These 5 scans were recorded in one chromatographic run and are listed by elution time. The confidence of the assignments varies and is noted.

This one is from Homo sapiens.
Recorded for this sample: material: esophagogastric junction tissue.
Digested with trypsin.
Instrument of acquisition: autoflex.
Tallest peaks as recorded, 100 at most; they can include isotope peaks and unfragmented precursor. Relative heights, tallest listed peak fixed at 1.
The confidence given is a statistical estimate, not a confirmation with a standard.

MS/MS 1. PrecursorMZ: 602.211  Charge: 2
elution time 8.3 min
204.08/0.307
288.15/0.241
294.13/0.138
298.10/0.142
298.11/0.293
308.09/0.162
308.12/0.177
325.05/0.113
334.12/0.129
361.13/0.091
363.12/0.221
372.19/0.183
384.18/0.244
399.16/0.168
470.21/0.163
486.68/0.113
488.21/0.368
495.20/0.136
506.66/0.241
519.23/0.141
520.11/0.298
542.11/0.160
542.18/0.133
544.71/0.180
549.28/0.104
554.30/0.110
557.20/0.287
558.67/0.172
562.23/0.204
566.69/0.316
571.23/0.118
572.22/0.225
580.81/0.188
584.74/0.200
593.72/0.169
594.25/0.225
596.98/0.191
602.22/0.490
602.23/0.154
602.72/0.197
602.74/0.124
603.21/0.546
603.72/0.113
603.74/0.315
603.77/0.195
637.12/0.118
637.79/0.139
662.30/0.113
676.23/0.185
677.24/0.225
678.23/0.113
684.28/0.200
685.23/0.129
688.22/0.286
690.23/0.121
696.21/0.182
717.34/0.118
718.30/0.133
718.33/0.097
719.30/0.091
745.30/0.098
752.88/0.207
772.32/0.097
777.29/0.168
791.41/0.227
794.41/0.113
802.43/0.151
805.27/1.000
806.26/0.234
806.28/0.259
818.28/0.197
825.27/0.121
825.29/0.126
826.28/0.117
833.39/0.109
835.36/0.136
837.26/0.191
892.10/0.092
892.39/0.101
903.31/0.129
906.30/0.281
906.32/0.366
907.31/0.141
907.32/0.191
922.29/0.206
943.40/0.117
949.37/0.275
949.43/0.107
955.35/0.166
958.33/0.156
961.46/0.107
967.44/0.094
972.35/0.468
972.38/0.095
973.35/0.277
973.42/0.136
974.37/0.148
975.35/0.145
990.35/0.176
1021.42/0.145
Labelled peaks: 298.11 = y2 | 399.16 = y3 | 688.22 = y5 | 825.29 = y6 | 972.35 = y7 | 486.68 = y7^2+ | 566.69 = y8^2+ | 676.23 = b5 | 805.27 = b6 | 906.32 = b7 | 955.35 = y7-NH3 | 361.13 = b3-H2O | 204.08 = a2 | 602.22 = precursor^2+ | 602.72 = precursor^2+ isotope | 907.32 = b7 isotope | 973.35 = y7 isotope | 974.37 = y7 2nd isotope
Proposed peptide: AC(+57.02)FHC(+57.02)ETC(+47.98)K (confidence 0.70)

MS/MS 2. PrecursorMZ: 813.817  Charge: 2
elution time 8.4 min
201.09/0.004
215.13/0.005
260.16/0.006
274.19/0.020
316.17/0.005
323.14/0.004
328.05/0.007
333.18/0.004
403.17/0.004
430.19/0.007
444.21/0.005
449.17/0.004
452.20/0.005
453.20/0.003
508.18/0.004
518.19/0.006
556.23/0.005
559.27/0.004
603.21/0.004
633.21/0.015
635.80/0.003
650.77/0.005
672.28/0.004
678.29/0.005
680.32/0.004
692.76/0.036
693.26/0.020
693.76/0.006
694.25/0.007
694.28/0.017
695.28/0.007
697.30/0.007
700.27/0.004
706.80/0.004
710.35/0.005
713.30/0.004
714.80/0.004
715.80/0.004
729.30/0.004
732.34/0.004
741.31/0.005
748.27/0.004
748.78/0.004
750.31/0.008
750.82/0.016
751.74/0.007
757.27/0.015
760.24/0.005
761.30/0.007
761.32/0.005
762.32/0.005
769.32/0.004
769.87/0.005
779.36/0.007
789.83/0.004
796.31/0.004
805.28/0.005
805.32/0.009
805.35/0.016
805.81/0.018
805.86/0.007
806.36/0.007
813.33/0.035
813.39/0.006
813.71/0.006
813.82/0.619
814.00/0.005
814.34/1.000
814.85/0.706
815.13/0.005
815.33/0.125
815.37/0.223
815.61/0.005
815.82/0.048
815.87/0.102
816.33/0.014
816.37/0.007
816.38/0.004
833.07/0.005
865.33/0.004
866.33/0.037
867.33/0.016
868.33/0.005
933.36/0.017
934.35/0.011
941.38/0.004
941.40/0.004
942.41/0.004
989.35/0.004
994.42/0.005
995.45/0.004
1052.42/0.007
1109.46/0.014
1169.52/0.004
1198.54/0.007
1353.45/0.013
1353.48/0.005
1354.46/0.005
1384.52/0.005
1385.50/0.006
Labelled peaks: no ion series assigned
Proposed peptide: no peptide assigned

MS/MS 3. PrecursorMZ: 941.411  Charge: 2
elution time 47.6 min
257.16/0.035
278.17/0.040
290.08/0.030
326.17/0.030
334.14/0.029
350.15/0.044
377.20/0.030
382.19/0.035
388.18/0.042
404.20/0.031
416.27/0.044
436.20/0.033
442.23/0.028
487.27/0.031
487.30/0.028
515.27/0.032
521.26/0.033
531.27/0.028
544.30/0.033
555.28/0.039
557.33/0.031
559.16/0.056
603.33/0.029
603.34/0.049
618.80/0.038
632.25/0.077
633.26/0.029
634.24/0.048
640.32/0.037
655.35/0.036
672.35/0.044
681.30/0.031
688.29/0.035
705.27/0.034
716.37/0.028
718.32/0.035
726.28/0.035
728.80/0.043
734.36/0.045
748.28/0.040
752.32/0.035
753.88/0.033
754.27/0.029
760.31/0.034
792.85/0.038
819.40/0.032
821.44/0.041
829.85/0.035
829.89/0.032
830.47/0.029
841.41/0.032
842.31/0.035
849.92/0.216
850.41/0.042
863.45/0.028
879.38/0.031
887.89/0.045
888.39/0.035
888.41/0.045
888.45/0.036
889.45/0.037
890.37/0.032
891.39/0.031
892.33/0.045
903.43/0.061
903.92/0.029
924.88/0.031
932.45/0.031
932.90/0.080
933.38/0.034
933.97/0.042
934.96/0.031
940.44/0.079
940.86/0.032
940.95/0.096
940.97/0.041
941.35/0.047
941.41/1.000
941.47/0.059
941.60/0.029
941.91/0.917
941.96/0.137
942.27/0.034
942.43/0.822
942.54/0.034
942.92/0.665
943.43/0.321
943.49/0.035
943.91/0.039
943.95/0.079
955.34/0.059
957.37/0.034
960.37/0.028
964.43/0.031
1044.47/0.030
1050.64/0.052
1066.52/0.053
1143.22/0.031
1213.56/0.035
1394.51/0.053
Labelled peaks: 603.33 = y5 | 830.47 = y7 | 632.25 = b5 | 892.33 = b7 | 1394.51 = b11 | 932.90 = precursor-NH3^2+ | 941.41 = precursor^2+ | 941.91 = precursor^2+ isotope
Proposed peptide: HMSEFMEC(+57.02)NLN(+0.98)ELVK (confidence 0.30)

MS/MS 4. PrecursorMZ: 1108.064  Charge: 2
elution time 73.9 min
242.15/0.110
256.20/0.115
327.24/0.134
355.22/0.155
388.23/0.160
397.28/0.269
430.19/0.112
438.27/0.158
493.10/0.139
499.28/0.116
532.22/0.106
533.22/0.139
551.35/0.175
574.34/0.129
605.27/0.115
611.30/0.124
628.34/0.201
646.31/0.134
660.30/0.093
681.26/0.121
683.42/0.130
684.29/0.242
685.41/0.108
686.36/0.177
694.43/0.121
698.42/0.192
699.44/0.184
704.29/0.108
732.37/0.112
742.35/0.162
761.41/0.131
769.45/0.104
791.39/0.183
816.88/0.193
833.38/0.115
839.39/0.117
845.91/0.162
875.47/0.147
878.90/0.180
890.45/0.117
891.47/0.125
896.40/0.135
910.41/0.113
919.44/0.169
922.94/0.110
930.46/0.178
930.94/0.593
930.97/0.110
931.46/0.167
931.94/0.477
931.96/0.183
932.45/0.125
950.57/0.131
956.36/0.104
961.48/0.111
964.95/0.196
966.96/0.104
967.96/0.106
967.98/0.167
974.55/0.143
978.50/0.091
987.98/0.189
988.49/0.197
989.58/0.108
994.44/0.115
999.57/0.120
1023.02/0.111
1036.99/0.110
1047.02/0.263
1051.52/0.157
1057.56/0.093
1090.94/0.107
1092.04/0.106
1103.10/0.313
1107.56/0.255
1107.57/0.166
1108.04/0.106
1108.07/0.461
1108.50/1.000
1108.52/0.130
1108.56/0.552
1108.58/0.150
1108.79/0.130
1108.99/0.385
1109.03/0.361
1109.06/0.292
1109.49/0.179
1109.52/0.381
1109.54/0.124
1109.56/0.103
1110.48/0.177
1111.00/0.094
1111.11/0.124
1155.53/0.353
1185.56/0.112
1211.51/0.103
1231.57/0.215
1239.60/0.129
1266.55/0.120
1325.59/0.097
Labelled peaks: 646.31 = y5 | 919.44 = y7 | 930.94 = y16^2+ | 1023.02 = y18^2+ | 242.15 = b3 | 551.35 = b6 | 698.42 = b7 | 769.45 = b8 | 978.50 = y17-H2O^2+
Proposed peptide: AVAIPVFAN(+0.98)GNIQC(+57.02)LQDVER (confidence 0.40) / AVAIPVFANGN(+0.98)IQC(+57.02)LQDVER (confidence 0.10) / AVAIPVFANGNIQ(+0.98)C(+57.02)LQDVER (confidence 0.05)
The fragments leave the site open.

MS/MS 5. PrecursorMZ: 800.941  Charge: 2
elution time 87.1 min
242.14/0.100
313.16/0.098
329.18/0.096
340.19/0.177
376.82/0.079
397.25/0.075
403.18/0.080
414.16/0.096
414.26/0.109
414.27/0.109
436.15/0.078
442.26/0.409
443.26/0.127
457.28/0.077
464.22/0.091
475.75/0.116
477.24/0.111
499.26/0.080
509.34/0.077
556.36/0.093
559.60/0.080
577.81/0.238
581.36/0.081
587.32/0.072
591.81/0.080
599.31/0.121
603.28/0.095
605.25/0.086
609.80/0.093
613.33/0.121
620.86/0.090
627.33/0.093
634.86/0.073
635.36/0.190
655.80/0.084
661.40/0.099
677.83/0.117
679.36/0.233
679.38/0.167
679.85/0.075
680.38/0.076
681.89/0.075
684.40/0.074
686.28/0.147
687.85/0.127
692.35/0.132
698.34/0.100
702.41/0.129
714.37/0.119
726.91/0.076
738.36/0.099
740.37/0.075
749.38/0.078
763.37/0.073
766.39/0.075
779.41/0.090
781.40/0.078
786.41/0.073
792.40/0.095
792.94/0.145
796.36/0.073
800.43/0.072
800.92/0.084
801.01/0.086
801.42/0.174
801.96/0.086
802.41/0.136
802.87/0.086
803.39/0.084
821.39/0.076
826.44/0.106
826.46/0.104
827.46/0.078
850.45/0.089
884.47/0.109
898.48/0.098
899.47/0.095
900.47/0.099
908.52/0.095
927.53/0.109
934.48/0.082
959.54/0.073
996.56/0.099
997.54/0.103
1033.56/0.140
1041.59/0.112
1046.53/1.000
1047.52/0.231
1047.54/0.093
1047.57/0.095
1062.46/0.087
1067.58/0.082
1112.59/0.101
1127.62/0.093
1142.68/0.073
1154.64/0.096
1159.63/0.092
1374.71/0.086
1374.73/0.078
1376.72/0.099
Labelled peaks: 899.47 = y8 | 1046.53 = y9 | 1159.63 = y10 | 1374.71 = y13 | 687.85 = y13^2+ | 442.26 = b5 | 702.41 = b7 | 1154.64 = b11 | 577.81 = b11^2+ | 684.40 = b7-H2O | 681.89 = b13-H2O^2+ | 414.27 = a5 | 329.18 = int(LSAG) | 900.47 = y8 isotope | 1047.54 = y9 isotope
Proposed peptide: LLSAGIFSDIHLLAM (confidence 0.60)